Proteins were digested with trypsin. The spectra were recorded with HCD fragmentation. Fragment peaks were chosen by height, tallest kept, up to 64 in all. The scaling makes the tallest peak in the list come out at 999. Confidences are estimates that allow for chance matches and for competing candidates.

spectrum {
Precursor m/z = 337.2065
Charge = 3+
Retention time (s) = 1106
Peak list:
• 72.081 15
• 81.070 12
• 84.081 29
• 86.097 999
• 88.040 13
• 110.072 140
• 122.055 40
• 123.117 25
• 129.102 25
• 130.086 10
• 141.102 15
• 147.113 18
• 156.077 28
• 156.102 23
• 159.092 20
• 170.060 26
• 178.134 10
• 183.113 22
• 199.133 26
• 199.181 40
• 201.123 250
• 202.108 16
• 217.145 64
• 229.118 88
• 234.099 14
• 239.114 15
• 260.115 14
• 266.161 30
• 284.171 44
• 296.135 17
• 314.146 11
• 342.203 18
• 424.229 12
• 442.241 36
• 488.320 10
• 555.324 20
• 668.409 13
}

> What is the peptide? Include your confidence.
1) IDILIGTHK (prob. 0.99)

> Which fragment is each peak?
immonium K-NH3 (84.081); immonium L/I (86.097); immonium D (88.040); immonium H (110.072); y_1-H2O+ (129.102); y_1-NH3+ (130.086); y_1+ (147.113); a_2+ (201.123); b_2+ (229.118); int. TH (239.114); y_2-H2O+ (266.161); y_2+ (284.171); int. GTH (296.135); b_3+ (342.203); y_4-H2O+ (424.229); y_4+ (442.241); y_5+ (555.324); y_6+ (668.409)

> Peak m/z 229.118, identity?
The identity of the m/z 229.118 peak is b_2+: the first 2 residues (ID), charge 1+.

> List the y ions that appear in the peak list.
y1, y2, y4, y5 and y6.

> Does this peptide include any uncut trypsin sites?
No.